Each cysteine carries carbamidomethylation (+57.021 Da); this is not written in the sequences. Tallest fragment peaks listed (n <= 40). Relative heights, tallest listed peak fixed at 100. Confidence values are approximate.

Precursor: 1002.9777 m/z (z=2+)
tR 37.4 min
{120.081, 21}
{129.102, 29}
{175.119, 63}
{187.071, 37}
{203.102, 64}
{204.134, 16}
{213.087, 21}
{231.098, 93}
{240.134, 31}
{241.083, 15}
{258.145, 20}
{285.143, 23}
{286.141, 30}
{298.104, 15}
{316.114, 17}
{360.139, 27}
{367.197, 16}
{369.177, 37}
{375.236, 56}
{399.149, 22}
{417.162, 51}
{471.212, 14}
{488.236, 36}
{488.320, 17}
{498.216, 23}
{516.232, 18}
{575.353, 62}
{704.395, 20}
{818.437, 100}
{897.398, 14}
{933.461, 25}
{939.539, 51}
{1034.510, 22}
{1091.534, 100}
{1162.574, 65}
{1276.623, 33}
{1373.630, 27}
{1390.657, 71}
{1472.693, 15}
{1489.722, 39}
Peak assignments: 818.437 y7+, 1091.534 y10+, 231.098 b2+, 1390.657 y13+, 1162.574 y11+, 203.102 a2+, 175.119 y1+, 575.353 y5+, 375.236 y3+, 417.162 b4+, 1489.722 y14+, 187.071 internal EG, 488.236 a5+, 1276.623 y12+, 286.141 internal EGV, 360.139 b3+, 1373.630 y13-NH3+, 933.461 y8+, 498.216 b5-H2O+, 399.149 b4-H2O+, 1034.510 y9+, 213.087 b2-H2O+, 704.395 y6+, 516.232 b5+, 488.320 y4+, 316.114 internal EEG, 298.104 internal EEG-H2O, 1472.693 y14-NH3+, 897.398 b9-NH3+
Peptide call: TEEGVVNNAGTDNESISIR
Confidence: 99%
Modified residues: none | Error: +0.6 ppm | Share of listed intensity explained: 81% | Cleavages seen: 16 of 18 | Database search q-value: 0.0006 | Neutral mass: 2003.941 Da

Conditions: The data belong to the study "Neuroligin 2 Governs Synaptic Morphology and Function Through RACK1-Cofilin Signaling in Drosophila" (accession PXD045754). The sample was obtained from Drosophila melanogaster. The study asks how Drosophila Neuroligin 2 (DNlg2) controls F-actin assembly at the neuromuscular junction. Mass spectrometry was used to find DNlg2-interacting proteins. One experiment used GFP-Trap pull-down of EGFP-tagged DNlg2 against a GFP-only control. The other used GST pull-downs of the extracellular and intracellular DNlg2 fragments incubated with adult fly head lysate. Experimental condition: extract: affinity pull-down. Digest: trypsin. Instrument = Q Exactive; fragmentation = HCD.